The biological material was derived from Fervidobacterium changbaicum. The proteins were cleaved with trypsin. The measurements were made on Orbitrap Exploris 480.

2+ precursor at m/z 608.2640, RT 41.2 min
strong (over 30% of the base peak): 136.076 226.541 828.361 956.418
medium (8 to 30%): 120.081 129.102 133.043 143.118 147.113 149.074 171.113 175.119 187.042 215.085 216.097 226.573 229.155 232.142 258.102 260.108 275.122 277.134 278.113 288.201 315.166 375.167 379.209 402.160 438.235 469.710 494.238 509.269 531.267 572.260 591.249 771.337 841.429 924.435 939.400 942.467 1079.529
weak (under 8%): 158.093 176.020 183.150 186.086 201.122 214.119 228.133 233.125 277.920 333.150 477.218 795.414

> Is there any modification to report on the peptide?
No, nothing to report.

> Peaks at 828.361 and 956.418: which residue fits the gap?
It works out to 128.057, which fits glutamine (Q) (residue mass 128.059).

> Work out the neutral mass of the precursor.
From (m/z − 1.00728) × 2 we get 1214.513 Da.

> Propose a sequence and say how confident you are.
1. GAMQGYNDFGR, near certain

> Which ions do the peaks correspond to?
y7 at 828.36, Y immonium at 136.08, y8 at 956.42, y1 at 175.12, y8-NH3 at 939.40, y3 at 379.21, b3 at 260.11, y6 at 771.34, F immonium at 120.08, y5-NH3 at 591.25, y2 at 232.14, y4 at 494.24, YN internal at 278.11, y8-H2O++ at 469.71, y1-NH3 at 158.09, y4-NH3 at 477.22, QG internal at 186.09

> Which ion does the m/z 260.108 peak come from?
At m/z 260.108 the ion is b3, which denotes the first 3 residues (GAM), charge 1+.